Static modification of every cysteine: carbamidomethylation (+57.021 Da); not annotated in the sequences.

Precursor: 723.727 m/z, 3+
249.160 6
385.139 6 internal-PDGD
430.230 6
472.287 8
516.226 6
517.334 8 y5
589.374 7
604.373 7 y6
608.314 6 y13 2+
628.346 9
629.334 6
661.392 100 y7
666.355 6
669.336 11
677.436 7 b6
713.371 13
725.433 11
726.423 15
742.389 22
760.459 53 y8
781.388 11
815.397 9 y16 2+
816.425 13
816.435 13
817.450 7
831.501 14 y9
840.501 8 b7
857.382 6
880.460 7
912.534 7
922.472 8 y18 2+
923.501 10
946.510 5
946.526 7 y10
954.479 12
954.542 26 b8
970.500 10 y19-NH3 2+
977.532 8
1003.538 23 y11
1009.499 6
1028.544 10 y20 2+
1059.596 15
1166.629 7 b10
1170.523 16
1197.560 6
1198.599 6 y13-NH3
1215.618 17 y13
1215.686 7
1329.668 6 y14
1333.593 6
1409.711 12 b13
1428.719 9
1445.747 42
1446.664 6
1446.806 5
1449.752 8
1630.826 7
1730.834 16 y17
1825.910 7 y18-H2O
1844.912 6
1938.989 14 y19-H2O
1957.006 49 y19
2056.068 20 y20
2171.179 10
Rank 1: IVILTHYNPDGDAVGSSLGLK (confident)
Share of listed intensity explained: 55%
Bonds covered: 15 of 20

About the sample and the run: Origin (species): Chryseobacterium nematophagum. Experimental condition: material: culture supernatant (secreted proteins); time: overnight culture; extract: TCA precipitation. Digest: trypsin. The measurements were made on timsTOF HT.